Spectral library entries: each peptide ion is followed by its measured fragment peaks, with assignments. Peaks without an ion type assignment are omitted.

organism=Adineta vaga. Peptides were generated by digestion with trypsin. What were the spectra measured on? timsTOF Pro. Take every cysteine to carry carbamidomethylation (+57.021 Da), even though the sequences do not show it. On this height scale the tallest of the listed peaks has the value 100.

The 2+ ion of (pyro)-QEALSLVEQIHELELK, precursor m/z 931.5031
371.229 , 1 y3-H2O
389.235 , 1 y3
425.208 , 2 b4
494.225 , 12 b5-H2O
512.236 , 11 b5
607.306 , 11 b6-H2O
619.340 , 1 y10(2+)
631.367 , 4 y5
675.889 , 3 y11(2+)
719.401 , 5 y12(2+)
768.429 , 11 y6
775.948 , 3 y13(2+)
776.445 , 4 y13(2+) M+1
811.462 , 2 y14(2+)
1009.569 , 4 y8
1138.611 , 12 y9
1237.671 , 10 y10
1861.989 , 100 precursor
Certainty: very strong

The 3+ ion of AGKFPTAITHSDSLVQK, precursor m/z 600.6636
240.135 , 6 b3-NH3
252.132 , 6 internal PTA-H2O
257.161 , 17 b3
258.144 , 6 y2-NH3
270.144 , 5 internal PTA
376.236 , 9 a4
386.217 , 6 b4-H2O
387.222 , 19 internal TAIT
404.230 , 52 b4
417.215 , 5 internal FPTA
555.299 , 4 y10-H2O(2+)
574.356 , 7 y5
591.310 , 6 y11-NH3(2+)
594.986 , 11 precursor-NH3(3+)
621.341 , 5 internal PTAITH
641.829 , 5 y12-NH3(2+)
645.373 , 4 a7
657.325 , 5 b13(2+)
673.366 , 16 b7
689.375 , 4 y6
759.394 , 6 y7-NH3
763.400 , 6 b15(2+)
776.416 , 28 y7
786.453 , 12 b8
887.505 , 6 b9
913.473 , 45 y8
1014.520 , 34 y9
1127.614 , 5 y10
1198.655 , 19 y11
1295.631 , 6 b13-H2O
1299.692 , 15 y12
1379.724 , 11 y13-NH3
1396.744 , 100 y13
1408.719 , 8 b14-H2O
1426.740 , 15 b14
1543.814 , 47 y14
Certainty: very strong